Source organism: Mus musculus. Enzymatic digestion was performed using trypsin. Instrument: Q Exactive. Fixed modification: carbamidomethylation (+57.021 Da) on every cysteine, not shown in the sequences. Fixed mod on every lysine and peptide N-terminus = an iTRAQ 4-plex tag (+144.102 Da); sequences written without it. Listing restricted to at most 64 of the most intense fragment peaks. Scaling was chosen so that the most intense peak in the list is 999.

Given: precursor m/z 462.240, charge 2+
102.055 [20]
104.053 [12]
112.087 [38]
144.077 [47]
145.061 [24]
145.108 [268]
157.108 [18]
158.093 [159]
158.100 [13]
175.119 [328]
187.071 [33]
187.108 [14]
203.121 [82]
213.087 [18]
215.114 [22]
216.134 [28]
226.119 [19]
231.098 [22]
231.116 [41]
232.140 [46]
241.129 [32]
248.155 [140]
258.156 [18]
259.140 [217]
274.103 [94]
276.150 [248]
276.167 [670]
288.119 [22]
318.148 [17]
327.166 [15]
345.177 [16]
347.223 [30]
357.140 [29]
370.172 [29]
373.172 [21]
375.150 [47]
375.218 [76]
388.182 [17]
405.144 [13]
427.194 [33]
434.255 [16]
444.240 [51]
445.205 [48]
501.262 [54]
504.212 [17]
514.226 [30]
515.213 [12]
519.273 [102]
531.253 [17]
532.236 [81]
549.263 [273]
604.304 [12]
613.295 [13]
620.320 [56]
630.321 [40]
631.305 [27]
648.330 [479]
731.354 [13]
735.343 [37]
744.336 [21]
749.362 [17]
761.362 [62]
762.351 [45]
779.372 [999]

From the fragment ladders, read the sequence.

The 2+ precursor ion, m/z 462.240, has neutral mass 922.465 Da.

Reading from the C-terminal end, the y series starts at water plus a proton (19.018):
y1 175.119: +156.101 = R
y2 276.167: +101.048 = T
y(n) 549.263: +273.096 = a gap consistent with C(+57.02) + L/I, or S + W
y(n) 648.330: +99.067 = V
Interval from the last y ion to the full peptide (MH+): 275.14 = M with the terminal +144.10

b ladder from the N-terminus, baseline proton = 1.007:
b1 276.150: +275.143 = M with the terminal +144.10
b2 375.218: +99.068 = V
b4 519.273: +144.055 = a gap consistent with G + S
b6 749.362: +230.089 = a gap consistent with E + T, or M + V
From the last b ion to the whole peptide (MH+ - H2O): 156.10 = R

Joining the ladders at b 519.273 and y 276.167: 129.04 = E

Reading, N- to C-terminus: MV[144.055 Da]ETR (unresolved stretches are given as masses).

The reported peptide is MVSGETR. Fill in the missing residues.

SG accounts for the 144.055 gap (calc. 144.053).
The whole peptide comes to 922.466 Da, against 922.465 measured.

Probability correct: 0.98
Fragment ions:
175.119  y1+
276.167  y2+
549.263  y5+
648.330  y6+
276.150  b1+
375.218  b2+
519.273  b4+
749.362  b6+
157.108  y1-H2O+
158.093  y1-NH3+
258.156  y2-H2O+
259.140  y2-NH3+
388.182  y3-NH3+
445.205  y4-NH3+
531.253  y5-H2O+
532.236  y5-NH3+
630.321  y6-H2O+
631.305  y6-NH3+
444.240  b3-H2O+
501.262  b4-H2O+
731.354  b6-H2O+
248.155  a1+
347.223  a2+
434.255  a3+
145.061  internal-SG
187.071  internal-GE
187.108  internal-VS
213.087  internal-ET-H2O
231.098  internal-ET
274.103  internal-SGE
288.119  internal-GET
373.172  internal-VSGE
375.150  internal-SGET
102.055  Imm-E
104.053  Imm-M
112.087  Imm-R-NH3
145.108  intact tag